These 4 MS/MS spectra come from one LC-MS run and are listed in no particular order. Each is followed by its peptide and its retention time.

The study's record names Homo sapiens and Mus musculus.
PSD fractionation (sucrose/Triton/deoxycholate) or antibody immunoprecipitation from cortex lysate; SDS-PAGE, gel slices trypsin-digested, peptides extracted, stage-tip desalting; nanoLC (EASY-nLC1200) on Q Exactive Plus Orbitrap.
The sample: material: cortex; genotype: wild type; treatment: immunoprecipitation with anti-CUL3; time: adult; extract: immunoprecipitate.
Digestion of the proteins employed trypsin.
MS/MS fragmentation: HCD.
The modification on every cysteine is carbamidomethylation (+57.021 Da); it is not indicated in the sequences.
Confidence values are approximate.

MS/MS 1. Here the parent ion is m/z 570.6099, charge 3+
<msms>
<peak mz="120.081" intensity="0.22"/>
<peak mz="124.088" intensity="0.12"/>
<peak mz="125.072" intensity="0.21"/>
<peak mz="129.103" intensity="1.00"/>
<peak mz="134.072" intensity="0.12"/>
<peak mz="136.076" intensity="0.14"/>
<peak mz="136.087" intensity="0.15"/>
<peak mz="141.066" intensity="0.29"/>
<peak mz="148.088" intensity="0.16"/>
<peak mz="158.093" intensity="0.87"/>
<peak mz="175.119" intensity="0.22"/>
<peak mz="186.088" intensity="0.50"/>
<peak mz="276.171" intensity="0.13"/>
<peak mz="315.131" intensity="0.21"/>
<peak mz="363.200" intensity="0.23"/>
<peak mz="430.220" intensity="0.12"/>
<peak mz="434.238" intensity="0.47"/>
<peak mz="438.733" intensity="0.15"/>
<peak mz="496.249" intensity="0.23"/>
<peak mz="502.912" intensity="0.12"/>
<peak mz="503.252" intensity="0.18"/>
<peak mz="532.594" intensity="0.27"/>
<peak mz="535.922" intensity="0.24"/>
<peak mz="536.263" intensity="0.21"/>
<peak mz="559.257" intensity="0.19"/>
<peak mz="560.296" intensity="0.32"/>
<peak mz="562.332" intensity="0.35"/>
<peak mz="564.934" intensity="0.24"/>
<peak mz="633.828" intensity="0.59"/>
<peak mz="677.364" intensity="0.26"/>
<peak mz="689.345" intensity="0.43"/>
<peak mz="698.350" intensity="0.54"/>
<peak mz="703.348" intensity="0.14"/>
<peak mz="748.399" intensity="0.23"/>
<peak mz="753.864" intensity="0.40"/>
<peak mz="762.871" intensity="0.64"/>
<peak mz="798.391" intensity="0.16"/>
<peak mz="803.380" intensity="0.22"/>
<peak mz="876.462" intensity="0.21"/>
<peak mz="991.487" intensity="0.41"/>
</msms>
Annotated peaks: 120.081 [imm. F] | 158.093 [a2] | 175.119 [y1] | 186.088 [b2] | 276.171 [y2] | 315.131 [b3] | 363.200 [y3] | 430.220 [y8-NH3 2+] | 434.238 [y4] | 438.733 [y8 2+] | 496.249 [y9 2+] | 532.594 [y14 3+] | 560.296 [y10 2+] | 562.332 [y5] | 564.934 [p-NH3 3+] | 633.828 [y11 2+] | 677.364 [y6] | 689.345 [y12-H2O 2+] | 698.350 [y12 2+] | 748.399 [y7] | 753.864 [y13-H2O 2+] | 762.871 [y13 2+] | 798.391 [y14 2+] | 876.462 [y8] | 991.487 [y9]
ID: NAEQ(deam)FKDQADKASTR [secure, 99%]
Elution time: 27.6 minutes

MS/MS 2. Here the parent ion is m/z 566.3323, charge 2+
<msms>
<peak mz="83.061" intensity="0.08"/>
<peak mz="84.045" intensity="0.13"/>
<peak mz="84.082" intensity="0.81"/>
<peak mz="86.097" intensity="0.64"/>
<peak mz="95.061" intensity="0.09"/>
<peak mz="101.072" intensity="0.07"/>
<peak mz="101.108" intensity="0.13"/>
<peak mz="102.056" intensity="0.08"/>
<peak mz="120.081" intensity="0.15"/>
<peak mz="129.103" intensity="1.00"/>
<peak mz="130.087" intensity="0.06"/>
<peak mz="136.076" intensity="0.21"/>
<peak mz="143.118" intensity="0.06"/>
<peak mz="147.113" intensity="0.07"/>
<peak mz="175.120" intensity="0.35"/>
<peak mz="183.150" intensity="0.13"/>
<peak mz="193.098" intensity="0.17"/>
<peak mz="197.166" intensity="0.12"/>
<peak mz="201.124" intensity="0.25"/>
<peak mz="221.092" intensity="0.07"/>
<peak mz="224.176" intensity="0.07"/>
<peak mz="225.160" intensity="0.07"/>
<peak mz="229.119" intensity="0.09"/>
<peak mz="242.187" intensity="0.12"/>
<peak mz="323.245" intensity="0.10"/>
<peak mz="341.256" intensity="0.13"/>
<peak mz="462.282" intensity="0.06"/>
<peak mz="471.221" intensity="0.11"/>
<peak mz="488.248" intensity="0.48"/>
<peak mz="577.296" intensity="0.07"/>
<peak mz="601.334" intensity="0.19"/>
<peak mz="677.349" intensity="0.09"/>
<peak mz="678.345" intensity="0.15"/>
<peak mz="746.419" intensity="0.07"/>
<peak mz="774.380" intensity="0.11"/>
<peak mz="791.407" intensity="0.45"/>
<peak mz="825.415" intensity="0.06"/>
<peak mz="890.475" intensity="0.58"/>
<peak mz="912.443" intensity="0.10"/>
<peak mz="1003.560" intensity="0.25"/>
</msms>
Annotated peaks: 84.045 [imm. E-H2O] | 84.082 [imm. K-NH3] | 86.097 [imm. L/I] | 101.108 [a1] | 102.056 [imm. E] | 175.120 [y1] | 224.176 [b2-H2O] | 225.160 [b2-NH3] | 242.187 [b2] | 323.245 [b3-H2O] | 341.256 [b3] | 471.221 [y4-NH3] | 488.248 [y4] | 601.334 [y5] | 774.380 [y6-NH3] | 791.407 [y6] | 890.475 [y7] | 1003.560 [y8]
ID: KLVW(kyn)IPSER [probable, 90%]
Elution time: 52.7 minutes

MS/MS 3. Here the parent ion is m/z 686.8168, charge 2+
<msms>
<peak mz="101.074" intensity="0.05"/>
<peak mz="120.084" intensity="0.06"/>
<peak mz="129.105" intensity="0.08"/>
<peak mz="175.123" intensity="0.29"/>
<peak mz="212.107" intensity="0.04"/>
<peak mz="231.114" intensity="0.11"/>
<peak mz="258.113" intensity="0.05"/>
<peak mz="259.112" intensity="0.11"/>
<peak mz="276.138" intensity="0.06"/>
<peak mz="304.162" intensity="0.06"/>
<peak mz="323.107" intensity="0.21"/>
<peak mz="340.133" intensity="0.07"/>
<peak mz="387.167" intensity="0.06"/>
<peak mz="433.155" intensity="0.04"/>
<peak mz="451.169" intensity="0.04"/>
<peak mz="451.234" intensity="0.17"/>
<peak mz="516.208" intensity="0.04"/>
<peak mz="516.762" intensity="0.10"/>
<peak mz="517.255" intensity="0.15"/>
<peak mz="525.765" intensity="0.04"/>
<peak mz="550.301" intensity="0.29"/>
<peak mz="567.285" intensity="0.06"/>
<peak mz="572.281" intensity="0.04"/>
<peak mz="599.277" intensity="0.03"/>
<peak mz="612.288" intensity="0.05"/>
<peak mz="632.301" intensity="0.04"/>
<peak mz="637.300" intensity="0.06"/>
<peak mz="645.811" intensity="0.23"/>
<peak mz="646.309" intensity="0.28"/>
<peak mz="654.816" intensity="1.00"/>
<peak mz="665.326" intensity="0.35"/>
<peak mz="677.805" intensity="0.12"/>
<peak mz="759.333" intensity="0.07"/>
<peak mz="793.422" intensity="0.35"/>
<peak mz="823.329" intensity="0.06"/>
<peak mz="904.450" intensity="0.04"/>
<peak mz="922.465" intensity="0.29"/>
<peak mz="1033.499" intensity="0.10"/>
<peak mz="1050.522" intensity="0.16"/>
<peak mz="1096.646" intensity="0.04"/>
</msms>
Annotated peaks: 304.162 [y2] | 323.107 [b2] | 387.167 [b3-CH4SO] | 433.155 [b3-H2O] | 451.169 [b3] | 451.234 [y3] | 516.208 [b4-CH4SO] | 516.762 [y8-H2O 2+] | 517.255 [y8-NH3 2+] | 525.765 [y8 2+] | 550.301 [y4] | 567.285 [y9-CH4SO 2+] | 599.277 [y9 2+] | 654.816 [p-CH4SO 2+] | 665.326 [y5] | 677.805 [p-H2O 2+] | 759.333 [b6-CH4SO] | 793.422 [y6] | 823.329 [b6] | 904.450 [y7-H2O] | 922.465 [y7] | 1033.499 [y8-NH3] | 1050.522 [y8]
ID: (fo)-FM(ox)QEKDVFER [probable, 85%]; or anything else [outside chance, 15%]
Elution time: 62.0 minutes

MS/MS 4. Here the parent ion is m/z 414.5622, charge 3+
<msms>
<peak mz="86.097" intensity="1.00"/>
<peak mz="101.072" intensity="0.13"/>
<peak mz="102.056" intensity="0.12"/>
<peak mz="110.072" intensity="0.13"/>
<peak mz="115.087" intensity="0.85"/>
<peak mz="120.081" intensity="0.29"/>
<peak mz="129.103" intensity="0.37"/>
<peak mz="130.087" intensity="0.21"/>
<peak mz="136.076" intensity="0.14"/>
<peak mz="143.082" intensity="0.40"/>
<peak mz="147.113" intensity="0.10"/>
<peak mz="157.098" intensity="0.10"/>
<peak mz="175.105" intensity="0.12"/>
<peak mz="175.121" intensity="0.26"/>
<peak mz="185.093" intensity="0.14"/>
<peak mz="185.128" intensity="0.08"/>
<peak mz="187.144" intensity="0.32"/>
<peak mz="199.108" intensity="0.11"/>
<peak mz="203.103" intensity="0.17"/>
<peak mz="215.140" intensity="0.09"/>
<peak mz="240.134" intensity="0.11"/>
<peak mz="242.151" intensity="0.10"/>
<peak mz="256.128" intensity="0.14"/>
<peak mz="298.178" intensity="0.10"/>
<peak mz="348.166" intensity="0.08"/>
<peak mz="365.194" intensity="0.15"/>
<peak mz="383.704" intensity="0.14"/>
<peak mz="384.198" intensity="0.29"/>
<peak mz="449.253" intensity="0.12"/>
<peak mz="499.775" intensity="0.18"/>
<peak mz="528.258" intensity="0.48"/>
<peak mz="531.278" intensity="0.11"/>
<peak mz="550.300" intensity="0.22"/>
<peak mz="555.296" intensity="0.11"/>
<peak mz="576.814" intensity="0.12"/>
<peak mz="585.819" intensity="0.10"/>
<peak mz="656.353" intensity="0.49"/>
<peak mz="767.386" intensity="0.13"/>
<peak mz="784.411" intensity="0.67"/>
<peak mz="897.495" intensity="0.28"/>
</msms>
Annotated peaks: 86.097 [imm. L/I] | 101.072 [imm. Q] | 115.087 [a2] | 136.076 [imm. Y] | 143.082 [b2] | 175.121 [y1] | 185.093 [internal-TT-H2O] | 187.144 [internal-TI-CO] | 203.103 [internal-TT] | 215.140 [internal-TI] | 242.151 [internal-IQ] | 348.166 [y2-NH3] | 365.194 [y2] | 384.198 [y5-NH3 2+] | 449.253 [y6 2+] | 499.775 [y7 2+] | 528.258 [y3] | 550.300 [y8 2+] | 576.814 [y9-H2O 2+] | 585.819 [y9 2+] | 656.353 [y4] | 767.386 [y5-NH3] | 784.411 [y5] | 897.495 [y6]
ID: AATTIQKYW(kyn)R [probable, 90%]
Elution time: 41.0 minutes